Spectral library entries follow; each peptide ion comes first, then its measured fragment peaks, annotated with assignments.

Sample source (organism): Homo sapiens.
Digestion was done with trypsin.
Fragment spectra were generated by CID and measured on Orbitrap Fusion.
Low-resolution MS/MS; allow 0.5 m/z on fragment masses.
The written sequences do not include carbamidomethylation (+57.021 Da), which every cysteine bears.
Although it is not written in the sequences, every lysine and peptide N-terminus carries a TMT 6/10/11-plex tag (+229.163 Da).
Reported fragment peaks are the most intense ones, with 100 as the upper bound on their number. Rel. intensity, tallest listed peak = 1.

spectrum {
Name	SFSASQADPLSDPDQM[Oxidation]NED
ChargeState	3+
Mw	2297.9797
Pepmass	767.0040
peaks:
	m/z = 735.14 | rel_int = 1.000
	m/z = 740.50 | rel_int = 0.202
	m/z = 1023.18 | rel_int = 0.177 | assignment = b8
	m/z = 617.54 | rel_int = 0.136 | assignment = b10(2+)
	m/z = 560.96 | rel_int = 0.130 | assignment = b9(2+)
	m/z = 660.87 | rel_int = 0.125 | assignment = b11(2+)
	m/z = 864.09 | rel_int = 0.112 | assignment = y7
	m/z = 722.78 | rel_int = 0.094
	m/z = 683.20 | rel_int = 0.085
	m/z = 709.25 | rel_int = 0.075
	m/z = 749.09 | rel_int = 0.069 | assignment = y6-H2O
	m/z = 1024.23 | rel_int = 0.065 | assignment = b8 iso1
	m/z = 572.45 | rel_int = 0.065
	m/z = 979.02 | rel_int = 0.060 | assignment = y8
	m/z = 716.81 | rel_int = 0.058
	m/z = 622.33 | rel_int = 0.057 | assignment = b4
	m/z = 731.80 | rel_int = 0.056
	m/z = 630.10 | rel_int = 0.047
	m/z = 961.83 | rel_int = 0.045 | assignment = b16(2+)
	m/z = 758.29 | rel_int = 0.045
	m/z = 908.15 | rel_int = 0.044 | assignment = b7
	m/z = 984.64 | rel_int = 0.044
	m/z = 934.13 | rel_int = 0.042
	m/z = 454.85 | rel_int = 0.042
	m/z = 1276.27 | rel_int = 0.041 | assignment = y11
	m/z = 652.11 | rel_int = 0.040 | assignment = y5
	m/z = 1065.92 | rel_int = 0.040
	m/z = 413.26 | rel_int = 0.038
	m/z = 730.92 | rel_int = 0.036
	m/z = 512.37 | rel_int = 0.035
	m/z = 376.32 | rel_int = 0.033
	m/z = 755.31 | rel_int = 0.032
	m/z = 734.05 | rel_int = 0.030
	m/z = 745.33 | rel_int = 0.029
	m/z = 752.89 | rel_int = 0.029
	m/z = 503.43 | rel_int = 0.029
	m/z = 638.76 | rel_int = 0.029
	m/z = 865.48 | rel_int = 0.028
	m/z = 556.43 | rel_int = 0.028
	m/z = 757.60 | rel_int = 0.027
	m/z = 980.04 | rel_int = 0.026 | assignment = y8 iso1
	m/z = 846.08 | rel_int = 0.026 | assignment = y7-H2O
	m/z = 750.49 | rel_int = 0.025
	m/z = 743.63 | rel_int = 0.025
	m/z = 747.36 | rel_int = 0.025
	m/z = 410.56 | rel_int = 0.023
	m/z = 1110.24 | rel_int = 0.023
	m/z = 718.37 | rel_int = 0.023 | assignment = b12(2+)
	m/z = 935.20 | rel_int = 0.022
	m/z = 714.68 | rel_int = 0.022
	m/z = 475.33 | rel_int = 0.022
	m/z = 423.22 | rel_int = 0.022
	m/z = 658.28 | rel_int = 0.021
	m/z = 492.95 | rel_int = 0.021
	m/z = 578.17 | rel_int = 0.020
	m/z = 847.50 | rel_int = 0.020
	m/z = 551.28 | rel_int = 0.020
	m/z = 837.23 | rel_int = 0.019
	m/z = 746.23 | rel_int = 0.019
	m/z = 566.14 | rel_int = 0.019
	m/z = 726.16 | rel_int = 0.019
	m/z = 752.05 | rel_int = 0.018
	m/z = 675.33 | rel_int = 0.018
	m/z = 713.90 | rel_int = 0.018
	m/z = 689.20 | rel_int = 0.018
	m/z = 1046.23 | rel_int = 0.018
	m/z = 1143.21 | rel_int = 0.018
	m/z = 377.21 | rel_int = 0.018
	m/z = 1277.21 | rel_int = 0.018 | assignment = y11 iso1
	m/z = 909.13 | rel_int = 0.018 | assignment = b7 iso1
	m/z = 711.30 | rel_int = 0.017
	m/z = 346.21 | rel_int = 0.017
	m/z = 464.32 | rel_int = 0.017
	m/z = 473.29 | rel_int = 0.017
	m/z = 1066.94 | rel_int = 0.016
	m/z = 419.16 | rel_int = 0.016
	m/z = 424.35 | rel_int = 0.016
	m/z = 489.35 | rel_int = 0.016
	m/z = 577.24 | rel_int = 0.016
	m/z = 933.04 | rel_int = 0.016
	m/z = 1259.25 | rel_int = 0.016
	m/z = 971.21 | rel_int = 0.016
	m/z = 687.98 | rel_int = 0.016
	m/z = 674.41 | rel_int = 0.016
	m/z = 774.26 | rel_int = 0.015
	m/z = 563.92 | rel_int = 0.015
	m/z = 402.12 | rel_int = 0.015
	m/z = 742.54 | rel_int = 0.014
	m/z = 728.16 | rel_int = 0.014
	m/z = 717.73 | rel_int = 0.014
	m/z = 635.28 | rel_int = 0.014
	m/z = 700.32 | rel_int = 0.014
	m/z = 657.11 | rel_int = 0.014
	m/z = 720.45 | rel_int = 0.014
	m/z = 710.51 | rel_int = 0.014
	m/z = 1145.07 | rel_int = 0.013
	m/z = 298.19 | rel_int = 0.013
	m/z = 620.93 | rel_int = 0.013
	m/z = 704.75 | rel_int = 0.013
	m/z = 1014.17 | rel_int = 0.013
}
Certainty: 90%
Competing matches: SFSASQADPLSDP[Oxidation]DQMNED, 5%

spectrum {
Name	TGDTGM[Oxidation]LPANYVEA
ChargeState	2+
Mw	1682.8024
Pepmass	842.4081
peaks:
	m/z = 683.82 | rel_int = 1.000
	m/z = 921.37 | rel_int = 0.586 | assignment = b7
	m/z = 733.52 | rel_int = 0.522
	m/z = 763.24 | rel_int = 0.312 | assignment = y7
	m/z = 810.28 | rel_int = 0.206
	m/z = 797.91 | rel_int = 0.198
	m/z = 789.20 | rel_int = 0.197
	m/z = 724.77 | rel_int = 0.131
	m/z = 674.26 | rel_int = 0.113
	m/z = 1203.49 | rel_int = 0.103 | assignment = b10
	m/z = 1366.44 | rel_int = 0.100 | assignment = b11
	m/z = 824.34 | rel_int = 0.093
	m/z = 808.32 | rel_int = 0.091 | assignment = b6
	m/z = 1465.68 | rel_int = 0.077 | assignment = b12
	m/z = 807.01 | rel_int = 0.075
	m/z = 1089.29 | rel_int = 0.072 | assignment = b9
	m/z = 825.35 | rel_int = 0.061
	m/z = 815.45 | rel_int = 0.060
	m/z = 876.28 | rel_int = 0.057 | assignment = y8
	m/z = 821.46 | rel_int = 0.056
	m/z = 833.50 | rel_int = 0.052 | assignment = p-H2O(2+)
	m/z = 675.33 | rel_int = 0.048
	m/z = 801.45 | rel_int = 0.046
	m/z = 719.46 | rel_int = 0.045
	m/z = 820.36 | rel_int = 0.041
	m/z = 764.26 | rel_int = 0.040 | assignment = y7 iso1
	m/z = 787.47 | rel_int = 0.038
	m/z = 602.37 | rel_int = 0.038
	m/z = 761.23 | rel_int = 0.031
	m/z = 1367.50 | rel_int = 0.031 | assignment = b11 iso1
	m/z = 1049.90 | rel_int = 0.031
	m/z = 805.21 | rel_int = 0.029
	m/z = 802.56 | rel_int = 0.029
	m/z = 595.05 | rel_int = 0.028 | assignment = y5
	m/z = 920.45 | rel_int = 0.027
	m/z = 746.39 | rel_int = 0.026
	m/z = 1466.70 | rel_int = 0.025 | assignment = b12 iso1
	m/z = 545.23 | rel_int = 0.025
	m/z = 814.30 | rel_int = 0.025
	m/z = 779.88 | rel_int = 0.024
	m/z = 822.85 | rel_int = 0.024
	m/z = 785.00 | rel_int = 0.024
	m/z = 604.27 | rel_int = 0.024 | assignment = b4
	m/z = 710.84 | rel_int = 0.022
	m/z = 503.30 | rel_int = 0.021 | assignment = b3
	m/z = 811.65 | rel_int = 0.021
	m/z = 804.10 | rel_int = 0.021
	m/z = 828.13 | rel_int = 0.020
	m/z = 777.74 | rel_int = 0.020
	m/z = 669.81 | rel_int = 0.019
	m/z = 657.16 | rel_int = 0.019
	m/z = 800.40 | rel_int = 0.019
	m/z = 392.34 | rel_int = 0.019
	m/z = 481.17 | rel_int = 0.019
	m/z = 693.79 | rel_int = 0.019
	m/z = 796.57 | rel_int = 0.018
	m/z = 827.34 | rel_int = 0.018
	m/z = 826.64 | rel_int = 0.018
	m/z = 805.96 | rel_int = 0.017
	m/z = 1080.08 | rel_int = 0.017
	m/z = 783.36 | rel_int = 0.017
	m/z = 1106.09 | rel_int = 0.017
	m/z = 830.49 | rel_int = 0.017
	m/z = 661.26 | rel_int = 0.016
	m/z = 1071.52 | rel_int = 0.016
	m/z = 318.29 | rel_int = 0.016
	m/z = 377.40 | rel_int = 0.016
	m/z = 776.78 | rel_int = 0.015
	m/z = 762.38 | rel_int = 0.015
	m/z = 506.21 | rel_int = 0.014
	m/z = 793.06 | rel_int = 0.014
	m/z = 803.26 | rel_int = 0.014
	m/z = 965.12 | rel_int = 0.014
	m/z = 728.28 | rel_int = 0.014
	m/z = 791.05 | rel_int = 0.013
	m/z = 989.14 | rel_int = 0.013
	m/z = 745.19 | rel_int = 0.013
	m/z = 1067.14 | rel_int = 0.013
	m/z = 1186.10 | rel_int = 0.013
	m/z = 792.09 | rel_int = 0.013
	m/z = 1069.92 | rel_int = 0.012
	m/z = 1064.36 | rel_int = 0.012
	m/z = 964.31 | rel_int = 0.012
	m/z = 782.72 | rel_int = 0.012
	m/z = 903.15 | rel_int = 0.012
	m/z = 799.26 | rel_int = 0.012
	m/z = 747.22 | rel_int = 0.012
	m/z = 771.29 | rel_int = 0.012
	m/z = 715.99 | rel_int = 0.011
	m/z = 546.33 | rel_int = 0.011
	m/z = 759.56 | rel_int = 0.011
	m/z = 784.02 | rel_int = 0.011
	m/z = 446.10 | rel_int = 0.011
	m/z = 765.26 | rel_int = 0.011
	m/z = 528.36 | rel_int = 0.011
	m/z = 729.35 | rel_int = 0.011
	m/z = 617.24 | rel_int = 0.011
	m/z = 819.25 | rel_int = 0.011
	m/z = 713.46 | rel_int = 0.011
	m/z = 579.27 | rel_int = 0.011
}
Certainty: 99%